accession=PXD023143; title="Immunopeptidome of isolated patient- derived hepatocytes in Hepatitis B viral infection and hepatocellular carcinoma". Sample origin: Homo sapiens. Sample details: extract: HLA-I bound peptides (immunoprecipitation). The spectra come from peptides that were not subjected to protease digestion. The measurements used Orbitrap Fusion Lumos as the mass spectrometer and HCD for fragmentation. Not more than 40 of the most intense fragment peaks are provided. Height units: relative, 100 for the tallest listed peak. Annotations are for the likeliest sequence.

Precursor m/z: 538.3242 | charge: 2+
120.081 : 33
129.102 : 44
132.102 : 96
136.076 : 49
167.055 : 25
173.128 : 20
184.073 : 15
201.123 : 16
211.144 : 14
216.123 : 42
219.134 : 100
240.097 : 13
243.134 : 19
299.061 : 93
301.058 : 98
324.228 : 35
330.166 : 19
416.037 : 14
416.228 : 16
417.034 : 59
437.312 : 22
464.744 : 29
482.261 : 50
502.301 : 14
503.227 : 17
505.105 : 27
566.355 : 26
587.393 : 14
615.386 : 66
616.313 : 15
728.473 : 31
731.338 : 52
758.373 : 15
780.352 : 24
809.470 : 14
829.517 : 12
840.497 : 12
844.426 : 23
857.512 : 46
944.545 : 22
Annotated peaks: 132.10 y1 | 219.13 y2 | 502.30 b4 | 615.39 b5 | 728.47 b6 | 857.51 b7 | 944.55 b8 | 201.12 y2-H2O | 330.17 y3-H2O | 587.39 a5 | 829.52 a7 | 324.23 int(PLL) | 437.31 int(PLLL) | 566.36 int(PLLLE) | 136.08 immonium Y
Potential peptides:
1. KYPLLLESI: 99%
Modifications: none; Chemical formula: C52H86N10O14; Calculated mass: 1074.6325 Da; Precursor mass error: +1.3 ppm; Matched intensity: 42%; Bond coverage: 5 of 8; From protein: Rho guanine nucleotide exchange factor 11 (ARHGEF11, O15085); Residues: 884-892; Species: Homo sapiens; Residues whose order the peaks leave open: K1-L4